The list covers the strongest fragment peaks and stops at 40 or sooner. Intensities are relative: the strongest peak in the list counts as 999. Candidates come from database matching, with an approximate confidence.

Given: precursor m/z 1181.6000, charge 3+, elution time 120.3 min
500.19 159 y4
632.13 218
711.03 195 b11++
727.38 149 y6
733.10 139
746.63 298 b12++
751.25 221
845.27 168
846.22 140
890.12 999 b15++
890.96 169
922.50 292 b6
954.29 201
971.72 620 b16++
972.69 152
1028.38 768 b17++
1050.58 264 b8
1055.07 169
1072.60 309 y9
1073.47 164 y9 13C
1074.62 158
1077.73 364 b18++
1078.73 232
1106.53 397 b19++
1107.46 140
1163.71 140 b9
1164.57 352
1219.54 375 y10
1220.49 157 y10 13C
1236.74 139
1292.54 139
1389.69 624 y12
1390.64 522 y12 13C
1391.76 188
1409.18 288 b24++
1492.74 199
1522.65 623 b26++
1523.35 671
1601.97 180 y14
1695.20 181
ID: [TMTpro]-FQSAAIGALQEASEAYLVGLFEDTNLC[Carbamidomethyl]AIH, probability 0.90
PTMs: a TMTpro tag on the N-terminus and carbamidomethylation on C27
Formula: C152[13C]7H245N37[15N]2O50S
Matched intensity: 66%
Cleavages seen: 14 of 29
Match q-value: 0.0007
From protein: Histone H3.3 (H3-3A, P84243)
Residues: 85-114
Organism: Homo sapiens
Neutral mass: 3541.778 Da
Stretches of unproven order: F1-I6, G7-A8, Q10-E11, S13-A15, E22-T24, N25-L26, C27-H30

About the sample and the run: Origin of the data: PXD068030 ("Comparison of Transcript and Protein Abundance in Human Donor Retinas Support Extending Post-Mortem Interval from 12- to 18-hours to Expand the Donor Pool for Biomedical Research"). The biological material was derived from Homo sapiens. The sample: material: retina (macular punch inferior to fovea); mixed in multiplex: post-mortem interval 12 h and 18 h, 7 donors; fraction: high pH fraction 31% acetonitrile. Cleavage enzyme: trypsin. Instrument: Orbitrap Eclipse (fragmentation by CID). Fragment m/z values are accurate only to about 0.5.